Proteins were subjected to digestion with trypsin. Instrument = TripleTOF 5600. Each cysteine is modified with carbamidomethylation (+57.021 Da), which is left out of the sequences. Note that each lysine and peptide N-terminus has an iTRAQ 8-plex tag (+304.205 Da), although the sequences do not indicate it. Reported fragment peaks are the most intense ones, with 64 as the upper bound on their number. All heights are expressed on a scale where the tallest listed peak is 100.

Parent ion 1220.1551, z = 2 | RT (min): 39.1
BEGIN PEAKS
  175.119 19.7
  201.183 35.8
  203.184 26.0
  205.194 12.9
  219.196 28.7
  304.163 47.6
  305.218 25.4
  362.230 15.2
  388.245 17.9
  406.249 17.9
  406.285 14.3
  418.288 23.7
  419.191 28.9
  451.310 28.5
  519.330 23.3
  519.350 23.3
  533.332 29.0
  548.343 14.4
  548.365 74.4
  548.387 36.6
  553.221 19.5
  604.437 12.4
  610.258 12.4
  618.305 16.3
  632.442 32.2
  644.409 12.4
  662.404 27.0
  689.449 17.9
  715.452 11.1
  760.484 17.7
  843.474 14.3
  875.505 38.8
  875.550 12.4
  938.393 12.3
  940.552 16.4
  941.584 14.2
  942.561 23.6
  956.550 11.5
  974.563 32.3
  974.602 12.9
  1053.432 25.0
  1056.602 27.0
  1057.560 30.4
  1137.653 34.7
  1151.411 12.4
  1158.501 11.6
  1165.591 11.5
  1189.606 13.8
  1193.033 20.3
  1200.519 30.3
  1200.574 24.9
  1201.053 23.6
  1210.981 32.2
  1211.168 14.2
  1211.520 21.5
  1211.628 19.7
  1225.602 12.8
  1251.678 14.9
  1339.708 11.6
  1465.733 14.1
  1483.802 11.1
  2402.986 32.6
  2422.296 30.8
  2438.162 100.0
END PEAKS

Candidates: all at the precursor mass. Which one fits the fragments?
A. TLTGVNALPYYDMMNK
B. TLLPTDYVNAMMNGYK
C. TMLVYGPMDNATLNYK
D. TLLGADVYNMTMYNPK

Choice D, TLLGADVYNMTMYNPK. Match counts for b and y ions: 2 for A, 2 for B, 2 for C and 13 for D.

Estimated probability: 99%
Annotated peaks:
  451.310 y1
  519.350 b2
  548.365 y2
  604.437 a3
  662.404 y3
  689.449 b4
  760.484 b5
  875.505 b6
  974.563 b7
  1057.560 y6
  1137.653 b8
  1211.628 precursor-NH3 2+
  1251.678 b9
  1465.733 y9
  1483.802 b11